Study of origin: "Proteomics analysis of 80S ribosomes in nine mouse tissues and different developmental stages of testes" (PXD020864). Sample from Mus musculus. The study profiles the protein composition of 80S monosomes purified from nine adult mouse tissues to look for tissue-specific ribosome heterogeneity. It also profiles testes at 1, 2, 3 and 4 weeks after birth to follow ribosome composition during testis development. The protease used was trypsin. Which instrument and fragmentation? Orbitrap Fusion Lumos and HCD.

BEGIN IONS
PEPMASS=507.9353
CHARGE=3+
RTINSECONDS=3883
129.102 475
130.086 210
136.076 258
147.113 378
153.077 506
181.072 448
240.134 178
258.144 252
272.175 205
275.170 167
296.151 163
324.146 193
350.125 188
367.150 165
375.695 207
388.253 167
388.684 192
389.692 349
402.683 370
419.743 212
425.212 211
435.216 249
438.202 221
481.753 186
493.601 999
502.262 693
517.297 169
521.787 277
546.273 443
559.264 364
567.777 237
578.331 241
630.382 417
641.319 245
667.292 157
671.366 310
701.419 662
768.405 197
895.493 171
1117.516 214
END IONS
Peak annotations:
y1	147.113
y2	275.170
y3	388.253
y4	517.297
y5	630.382
y6	701.419
y7++	419.743
y8	895.493
y9++	521.787
y10++	578.331
y11++	671.366
b1	181.072
b2	367.150
b9++	567.777
y1-H2O	129.102
y1-NH3	130.086
y2-NH3	258.144
a1	153.077
precursor-NH3+++	502.262
Best candidate: [+43.0058]-HWLFGHALEIQK
Confidence in the match: 80%
Runners-up: none of these, probability 20%
Neutral mass: 1520.784 Da